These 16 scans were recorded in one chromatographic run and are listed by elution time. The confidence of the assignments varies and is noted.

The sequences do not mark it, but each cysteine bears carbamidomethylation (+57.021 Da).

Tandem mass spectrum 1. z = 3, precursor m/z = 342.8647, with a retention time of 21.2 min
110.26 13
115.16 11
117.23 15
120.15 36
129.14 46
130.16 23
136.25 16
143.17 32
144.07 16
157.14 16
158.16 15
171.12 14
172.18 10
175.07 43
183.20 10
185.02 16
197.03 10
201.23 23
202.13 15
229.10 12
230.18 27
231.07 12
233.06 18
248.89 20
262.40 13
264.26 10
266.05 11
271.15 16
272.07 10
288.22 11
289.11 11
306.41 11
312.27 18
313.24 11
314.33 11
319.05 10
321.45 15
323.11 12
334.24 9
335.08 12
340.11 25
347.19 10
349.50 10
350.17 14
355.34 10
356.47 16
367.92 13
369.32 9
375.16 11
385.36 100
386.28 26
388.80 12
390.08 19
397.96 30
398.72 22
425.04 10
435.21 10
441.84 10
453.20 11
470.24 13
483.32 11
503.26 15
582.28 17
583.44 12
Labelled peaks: none
ID: not identified

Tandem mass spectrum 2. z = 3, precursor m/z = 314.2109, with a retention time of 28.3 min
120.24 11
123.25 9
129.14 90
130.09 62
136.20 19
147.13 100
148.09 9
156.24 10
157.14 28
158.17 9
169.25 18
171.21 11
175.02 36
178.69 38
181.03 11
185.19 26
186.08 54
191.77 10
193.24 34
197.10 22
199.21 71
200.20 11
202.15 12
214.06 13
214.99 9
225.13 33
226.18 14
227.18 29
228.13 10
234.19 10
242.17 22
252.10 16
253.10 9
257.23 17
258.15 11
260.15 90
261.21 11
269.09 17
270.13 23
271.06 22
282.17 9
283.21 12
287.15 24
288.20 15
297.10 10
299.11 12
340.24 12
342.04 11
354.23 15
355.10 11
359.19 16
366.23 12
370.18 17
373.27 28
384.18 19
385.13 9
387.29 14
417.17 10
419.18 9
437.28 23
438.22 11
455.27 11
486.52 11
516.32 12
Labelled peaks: none
ID: unidentified

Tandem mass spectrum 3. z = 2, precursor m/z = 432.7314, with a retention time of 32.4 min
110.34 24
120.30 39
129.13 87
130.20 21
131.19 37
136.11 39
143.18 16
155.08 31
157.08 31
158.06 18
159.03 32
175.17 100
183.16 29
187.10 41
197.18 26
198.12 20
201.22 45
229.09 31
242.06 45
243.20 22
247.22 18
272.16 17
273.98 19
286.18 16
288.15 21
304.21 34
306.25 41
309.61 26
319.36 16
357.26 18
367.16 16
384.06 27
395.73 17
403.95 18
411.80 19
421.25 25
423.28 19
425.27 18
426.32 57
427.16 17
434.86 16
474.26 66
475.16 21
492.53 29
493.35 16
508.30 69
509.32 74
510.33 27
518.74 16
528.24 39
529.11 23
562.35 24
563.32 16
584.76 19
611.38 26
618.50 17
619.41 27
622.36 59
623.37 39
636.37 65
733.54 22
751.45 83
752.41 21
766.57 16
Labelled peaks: 175.17 = y1, 421.25 = y3, 508.30 = y4, 636.37 = y5, 751.45 = y6, 229.09 = b2, 357.26 = b3, 157.08 = y1-H2O, 201.22 = a2, 752.41 = y6 isotope
ID: IDQSFVR
How sure: 95%
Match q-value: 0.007
Residues the ladder does not order: F5-V6

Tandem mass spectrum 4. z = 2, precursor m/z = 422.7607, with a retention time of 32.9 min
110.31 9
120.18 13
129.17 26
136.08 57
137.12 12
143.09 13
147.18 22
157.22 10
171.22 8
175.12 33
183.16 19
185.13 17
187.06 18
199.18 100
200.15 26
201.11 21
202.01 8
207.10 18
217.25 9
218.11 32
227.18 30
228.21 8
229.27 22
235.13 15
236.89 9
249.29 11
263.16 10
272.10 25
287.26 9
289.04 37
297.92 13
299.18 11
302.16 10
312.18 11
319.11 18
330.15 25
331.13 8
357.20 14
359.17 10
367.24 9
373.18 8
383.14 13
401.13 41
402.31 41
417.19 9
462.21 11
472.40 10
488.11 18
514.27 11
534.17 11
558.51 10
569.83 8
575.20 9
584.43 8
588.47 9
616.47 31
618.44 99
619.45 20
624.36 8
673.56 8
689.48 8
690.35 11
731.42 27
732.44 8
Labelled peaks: 147.18 = y1, 218.11 = y2, 289.04 = y3, 402.31 = y4, 618.44 = y6, 731.42 = y7, 227.18 = b2, 514.27 = y5-NH3, 199.18 = a2, 619.45 = y6 isotope, 732.44 = y7 isotope
ID: ILSEIAAK
How sure: 95%
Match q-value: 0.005
Protein's organism: Methylorubrum extorquens
Residues the ladder does not order: S3-E4

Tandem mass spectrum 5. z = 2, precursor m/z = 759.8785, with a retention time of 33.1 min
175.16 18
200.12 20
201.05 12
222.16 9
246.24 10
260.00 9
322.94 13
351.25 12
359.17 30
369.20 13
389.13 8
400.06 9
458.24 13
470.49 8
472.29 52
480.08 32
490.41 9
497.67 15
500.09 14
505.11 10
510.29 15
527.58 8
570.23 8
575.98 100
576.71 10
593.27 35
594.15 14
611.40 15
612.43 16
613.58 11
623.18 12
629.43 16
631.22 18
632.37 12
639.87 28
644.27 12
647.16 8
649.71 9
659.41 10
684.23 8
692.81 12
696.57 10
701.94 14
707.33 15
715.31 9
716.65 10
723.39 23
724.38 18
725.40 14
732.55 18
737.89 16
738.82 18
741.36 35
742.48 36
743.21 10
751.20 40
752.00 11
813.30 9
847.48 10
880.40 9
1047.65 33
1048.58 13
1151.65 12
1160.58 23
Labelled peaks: none
ID: no reliable match

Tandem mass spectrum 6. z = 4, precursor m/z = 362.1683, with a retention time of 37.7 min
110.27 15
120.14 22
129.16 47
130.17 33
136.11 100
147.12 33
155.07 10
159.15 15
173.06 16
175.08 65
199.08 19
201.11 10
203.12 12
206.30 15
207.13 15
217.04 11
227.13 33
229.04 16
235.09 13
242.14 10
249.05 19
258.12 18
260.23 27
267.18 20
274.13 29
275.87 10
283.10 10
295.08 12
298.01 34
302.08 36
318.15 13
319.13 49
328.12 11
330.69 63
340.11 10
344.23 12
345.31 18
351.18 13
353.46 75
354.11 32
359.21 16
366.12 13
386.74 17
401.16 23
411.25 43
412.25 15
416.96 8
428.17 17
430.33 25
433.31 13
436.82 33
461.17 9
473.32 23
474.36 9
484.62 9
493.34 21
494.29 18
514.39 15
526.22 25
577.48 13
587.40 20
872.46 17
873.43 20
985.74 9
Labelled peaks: none
ID: unknown

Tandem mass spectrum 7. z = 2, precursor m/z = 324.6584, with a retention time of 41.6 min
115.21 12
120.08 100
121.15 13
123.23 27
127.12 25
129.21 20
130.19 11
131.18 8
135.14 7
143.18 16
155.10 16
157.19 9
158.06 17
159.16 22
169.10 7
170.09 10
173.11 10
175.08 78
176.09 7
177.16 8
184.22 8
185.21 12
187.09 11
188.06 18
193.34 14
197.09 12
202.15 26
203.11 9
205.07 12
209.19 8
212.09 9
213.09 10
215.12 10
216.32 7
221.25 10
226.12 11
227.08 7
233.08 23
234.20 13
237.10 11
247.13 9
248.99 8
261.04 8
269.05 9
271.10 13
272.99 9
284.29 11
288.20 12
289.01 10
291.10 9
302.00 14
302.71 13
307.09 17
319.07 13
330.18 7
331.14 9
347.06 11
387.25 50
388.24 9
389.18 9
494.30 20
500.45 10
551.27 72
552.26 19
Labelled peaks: none
ID: unknown

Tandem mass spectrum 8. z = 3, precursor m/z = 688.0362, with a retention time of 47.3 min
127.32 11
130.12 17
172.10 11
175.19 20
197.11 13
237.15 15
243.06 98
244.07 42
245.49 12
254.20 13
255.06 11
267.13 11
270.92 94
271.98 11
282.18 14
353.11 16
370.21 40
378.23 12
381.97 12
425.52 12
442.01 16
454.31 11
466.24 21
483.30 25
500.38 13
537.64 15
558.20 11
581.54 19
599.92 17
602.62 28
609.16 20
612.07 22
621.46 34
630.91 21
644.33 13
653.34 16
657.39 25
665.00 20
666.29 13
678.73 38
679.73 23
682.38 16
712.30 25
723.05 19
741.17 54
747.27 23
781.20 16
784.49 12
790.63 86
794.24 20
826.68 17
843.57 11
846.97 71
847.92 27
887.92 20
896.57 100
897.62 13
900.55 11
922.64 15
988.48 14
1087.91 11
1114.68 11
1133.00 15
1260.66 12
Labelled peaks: none
ID: unassigned

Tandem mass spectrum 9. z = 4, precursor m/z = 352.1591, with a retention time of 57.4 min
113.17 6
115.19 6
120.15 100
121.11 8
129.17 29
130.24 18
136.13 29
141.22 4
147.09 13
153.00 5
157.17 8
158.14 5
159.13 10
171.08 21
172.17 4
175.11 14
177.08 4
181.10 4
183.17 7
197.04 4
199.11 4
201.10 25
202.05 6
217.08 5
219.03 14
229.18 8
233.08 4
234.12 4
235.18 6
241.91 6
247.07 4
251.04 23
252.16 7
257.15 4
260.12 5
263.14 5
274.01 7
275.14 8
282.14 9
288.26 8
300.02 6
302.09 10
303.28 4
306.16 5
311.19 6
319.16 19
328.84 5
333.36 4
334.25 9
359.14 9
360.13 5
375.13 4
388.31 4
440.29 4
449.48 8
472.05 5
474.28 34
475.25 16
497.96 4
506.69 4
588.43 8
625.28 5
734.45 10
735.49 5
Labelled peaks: none
ID: unassigned

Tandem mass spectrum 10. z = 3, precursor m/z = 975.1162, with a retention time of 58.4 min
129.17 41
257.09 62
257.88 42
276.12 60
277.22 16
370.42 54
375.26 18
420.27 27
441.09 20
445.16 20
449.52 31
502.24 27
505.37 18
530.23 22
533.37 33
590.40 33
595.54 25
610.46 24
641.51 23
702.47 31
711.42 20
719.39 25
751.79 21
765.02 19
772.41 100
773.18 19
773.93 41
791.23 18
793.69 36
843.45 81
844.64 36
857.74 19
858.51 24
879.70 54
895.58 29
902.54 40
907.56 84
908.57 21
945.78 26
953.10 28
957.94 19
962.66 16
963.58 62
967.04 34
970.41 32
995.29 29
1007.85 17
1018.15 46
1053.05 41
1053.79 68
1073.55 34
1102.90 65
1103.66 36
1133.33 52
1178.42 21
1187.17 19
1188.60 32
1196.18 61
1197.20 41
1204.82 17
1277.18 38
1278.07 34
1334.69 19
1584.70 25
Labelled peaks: none
ID: none found

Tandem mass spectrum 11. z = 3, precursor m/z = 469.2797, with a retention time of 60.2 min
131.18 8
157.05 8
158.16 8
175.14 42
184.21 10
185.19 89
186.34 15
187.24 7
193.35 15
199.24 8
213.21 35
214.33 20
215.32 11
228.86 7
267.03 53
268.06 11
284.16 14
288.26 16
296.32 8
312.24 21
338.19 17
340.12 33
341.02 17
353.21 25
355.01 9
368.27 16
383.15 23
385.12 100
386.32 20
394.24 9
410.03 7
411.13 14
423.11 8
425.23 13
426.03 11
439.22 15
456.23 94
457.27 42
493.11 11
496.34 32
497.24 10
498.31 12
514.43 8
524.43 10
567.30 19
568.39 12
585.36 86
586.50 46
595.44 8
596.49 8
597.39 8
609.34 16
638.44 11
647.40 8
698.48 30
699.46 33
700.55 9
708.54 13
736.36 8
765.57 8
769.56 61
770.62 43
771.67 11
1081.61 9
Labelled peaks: none
ID: not identified

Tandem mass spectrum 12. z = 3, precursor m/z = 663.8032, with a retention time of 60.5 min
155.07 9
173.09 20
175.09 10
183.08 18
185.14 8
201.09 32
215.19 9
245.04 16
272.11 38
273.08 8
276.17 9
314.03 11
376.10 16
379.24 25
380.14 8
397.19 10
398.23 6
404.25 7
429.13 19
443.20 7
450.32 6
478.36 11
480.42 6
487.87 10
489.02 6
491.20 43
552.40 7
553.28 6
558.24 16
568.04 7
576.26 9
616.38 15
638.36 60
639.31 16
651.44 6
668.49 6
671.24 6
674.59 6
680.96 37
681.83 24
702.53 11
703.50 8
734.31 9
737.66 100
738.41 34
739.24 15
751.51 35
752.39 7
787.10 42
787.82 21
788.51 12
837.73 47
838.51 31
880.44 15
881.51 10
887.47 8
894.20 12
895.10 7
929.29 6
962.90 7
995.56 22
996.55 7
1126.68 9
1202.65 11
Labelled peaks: none
ID: unidentified

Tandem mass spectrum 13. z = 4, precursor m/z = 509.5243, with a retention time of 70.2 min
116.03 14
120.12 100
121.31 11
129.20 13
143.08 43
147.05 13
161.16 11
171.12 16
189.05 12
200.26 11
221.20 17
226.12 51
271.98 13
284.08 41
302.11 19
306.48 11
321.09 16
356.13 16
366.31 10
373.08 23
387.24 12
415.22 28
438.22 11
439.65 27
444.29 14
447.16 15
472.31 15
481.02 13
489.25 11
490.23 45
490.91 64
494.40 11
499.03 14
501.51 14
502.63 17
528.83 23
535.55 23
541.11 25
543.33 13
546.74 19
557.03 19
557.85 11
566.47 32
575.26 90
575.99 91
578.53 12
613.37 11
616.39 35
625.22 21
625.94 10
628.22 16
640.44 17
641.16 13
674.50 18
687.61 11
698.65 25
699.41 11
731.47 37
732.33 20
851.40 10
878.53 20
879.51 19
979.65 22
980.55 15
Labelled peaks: 147.05 = y1, 444.29 = y9++, 271.98 = b2, 373.08 = b3, 575.26 = b5, 501.51 = b9++, 129.20 = y1-H2O, 356.13 = b3-NH3, 120.12 = imm F
ID: DRTMAEAILFIGMTGLPAK
How sure: 35%
Competing matches: something else, 65%

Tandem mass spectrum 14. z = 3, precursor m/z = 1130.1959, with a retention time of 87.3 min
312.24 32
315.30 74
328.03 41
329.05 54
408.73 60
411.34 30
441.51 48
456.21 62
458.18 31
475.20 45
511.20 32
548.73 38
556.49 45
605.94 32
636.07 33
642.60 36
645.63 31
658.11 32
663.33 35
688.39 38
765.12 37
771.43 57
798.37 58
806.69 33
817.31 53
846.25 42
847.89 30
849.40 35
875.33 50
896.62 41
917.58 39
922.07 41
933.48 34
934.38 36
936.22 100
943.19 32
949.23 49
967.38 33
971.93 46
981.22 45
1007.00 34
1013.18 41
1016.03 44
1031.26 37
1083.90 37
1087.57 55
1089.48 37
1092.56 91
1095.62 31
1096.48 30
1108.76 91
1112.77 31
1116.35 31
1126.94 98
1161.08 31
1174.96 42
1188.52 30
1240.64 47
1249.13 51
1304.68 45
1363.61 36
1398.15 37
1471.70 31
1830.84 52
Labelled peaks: none
ID: no peptide assigned

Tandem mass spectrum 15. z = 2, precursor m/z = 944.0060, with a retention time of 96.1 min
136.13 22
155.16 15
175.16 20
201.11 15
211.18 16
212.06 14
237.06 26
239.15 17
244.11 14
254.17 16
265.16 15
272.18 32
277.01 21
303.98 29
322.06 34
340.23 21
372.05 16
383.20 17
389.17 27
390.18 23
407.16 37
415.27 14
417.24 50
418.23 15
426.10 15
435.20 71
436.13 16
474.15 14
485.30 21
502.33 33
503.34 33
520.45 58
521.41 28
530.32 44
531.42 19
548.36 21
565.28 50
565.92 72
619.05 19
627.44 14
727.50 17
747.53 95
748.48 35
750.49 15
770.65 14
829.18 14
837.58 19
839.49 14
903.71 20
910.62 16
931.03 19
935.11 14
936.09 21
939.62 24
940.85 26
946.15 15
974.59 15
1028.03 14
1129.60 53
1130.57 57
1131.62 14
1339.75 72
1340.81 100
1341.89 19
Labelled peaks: 175.16 = y1, 747.53 = y6, 1129.60 = y10, 565.28 = y10++, 1339.75 = y12, 272.18 = b3, 435.20 = b4, 548.36 = b5, 254.17 = b3-H2O, 417.24 = b4-H2O, 530.32 = b5-H2O, 627.44 = b6-H2O, 837.58 = b8-H2O, 244.11 = a3, 935.11 = p-H2O++, 136.13 = imm Y, 418.23 = b4-H2O isotope, 436.13 = b4 isotope, 531.42 = b5-H2O isotope, 748.48 = y6 isotope
ID: LGTYIPIPGIDPEQFAR
How sure: 90%
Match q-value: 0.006
Protein's organism: Methylorubrum extorquens
Residues the ladder does not order: L1-T3, P6-I7, P8-D11, P12-A16

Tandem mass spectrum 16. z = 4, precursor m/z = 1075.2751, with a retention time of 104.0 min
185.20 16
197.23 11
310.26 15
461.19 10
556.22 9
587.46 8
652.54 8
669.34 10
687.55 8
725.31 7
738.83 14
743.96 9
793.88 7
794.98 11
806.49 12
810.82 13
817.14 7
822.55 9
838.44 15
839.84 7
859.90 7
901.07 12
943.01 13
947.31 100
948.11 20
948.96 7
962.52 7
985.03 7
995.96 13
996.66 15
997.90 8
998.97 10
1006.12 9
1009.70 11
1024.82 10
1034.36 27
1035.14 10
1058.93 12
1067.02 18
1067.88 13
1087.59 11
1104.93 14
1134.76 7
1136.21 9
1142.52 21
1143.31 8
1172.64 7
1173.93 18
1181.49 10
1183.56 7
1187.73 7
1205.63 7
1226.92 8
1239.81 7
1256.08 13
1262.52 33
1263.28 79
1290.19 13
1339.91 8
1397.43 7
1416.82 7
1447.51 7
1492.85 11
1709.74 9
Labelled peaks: none
ID: unassigned

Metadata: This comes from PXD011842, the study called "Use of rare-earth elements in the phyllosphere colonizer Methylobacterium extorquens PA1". Sample organism: Methylorubrum extorquens PA1. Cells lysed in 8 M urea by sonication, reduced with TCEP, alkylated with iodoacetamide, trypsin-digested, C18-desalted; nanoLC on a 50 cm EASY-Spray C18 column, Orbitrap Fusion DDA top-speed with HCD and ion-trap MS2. Sample details: strain: PA1; material: bacterial cells. Protein cleavage by trypsin. Acquired on Orbitrap Fusion with HCD. Fragments were measured at unit resolution, so match them within 0.5 m/z.